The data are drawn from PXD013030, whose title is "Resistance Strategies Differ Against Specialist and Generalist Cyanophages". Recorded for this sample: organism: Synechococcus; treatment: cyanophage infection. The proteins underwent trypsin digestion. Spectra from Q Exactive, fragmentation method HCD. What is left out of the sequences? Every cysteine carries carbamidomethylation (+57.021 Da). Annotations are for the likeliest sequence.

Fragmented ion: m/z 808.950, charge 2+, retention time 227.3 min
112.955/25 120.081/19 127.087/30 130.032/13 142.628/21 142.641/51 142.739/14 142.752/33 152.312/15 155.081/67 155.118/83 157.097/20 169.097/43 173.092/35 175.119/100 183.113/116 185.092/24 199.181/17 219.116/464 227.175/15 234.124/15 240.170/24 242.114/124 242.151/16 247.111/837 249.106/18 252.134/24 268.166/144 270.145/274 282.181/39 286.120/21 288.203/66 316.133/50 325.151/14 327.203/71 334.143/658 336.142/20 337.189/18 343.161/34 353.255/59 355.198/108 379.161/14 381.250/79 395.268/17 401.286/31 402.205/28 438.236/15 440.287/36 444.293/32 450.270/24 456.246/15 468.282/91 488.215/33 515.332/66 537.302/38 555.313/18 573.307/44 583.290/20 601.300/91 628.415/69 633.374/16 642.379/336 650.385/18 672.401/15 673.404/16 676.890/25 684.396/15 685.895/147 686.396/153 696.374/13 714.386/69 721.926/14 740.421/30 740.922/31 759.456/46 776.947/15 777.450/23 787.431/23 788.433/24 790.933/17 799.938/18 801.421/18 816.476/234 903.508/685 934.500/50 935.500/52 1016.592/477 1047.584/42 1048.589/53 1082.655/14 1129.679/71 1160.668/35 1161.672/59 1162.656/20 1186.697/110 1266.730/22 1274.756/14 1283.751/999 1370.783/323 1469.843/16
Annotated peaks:
y12 1283.751
b2 247.111
y8 903.508
b3 334.143
y9 1016.592
a2 219.116
y12^2+ 642.379
y13 1370.783
b3-CH4SO 270.145
y7 816.476
y13^2+ isotope 686.396
y13^2+ 685.895
int. PGL 268.166
int. SPG 242.114
b2-CH4SO 183.113
y11 1186.697
int. SPGL 355.198
y1 175.119
int. PGLIS 468.282
b6 601.300
int. PGLI 381.250
y10 1129.679
y5 628.415
b7 714.386
int. PG 155.081
y4 515.332
y2 288.203
b3-H2O 316.133
y6 759.456
a6 573.307
b6-CH4SO 537.302
b5 488.215
y3 401.286
int. PG-CO 127.087
y13-H2O^2+ 676.890
int. SP 185.092
prec-CH4SO^2+ isotope 777.450
y12-NH3 1266.730
b6-H2O 583.290
int. SP-CO 157.097
b8 801.421
b7-CH4SO 650.385
prec-H2O^2+ 799.938
int. LI-CO 199.181
y14 1469.843
y12-H2O^2+ 633.374
int. LI 227.175
prec-CH4SO^2+ 776.947
b7-H2O 696.374
Candidates, best first:
- M[Oxidation]VSPGLISGMLNILR, probability 0.99
Molecular formula: C70H125N19O20S2; Calculated monoisotopic mass: 1615.8790 Da; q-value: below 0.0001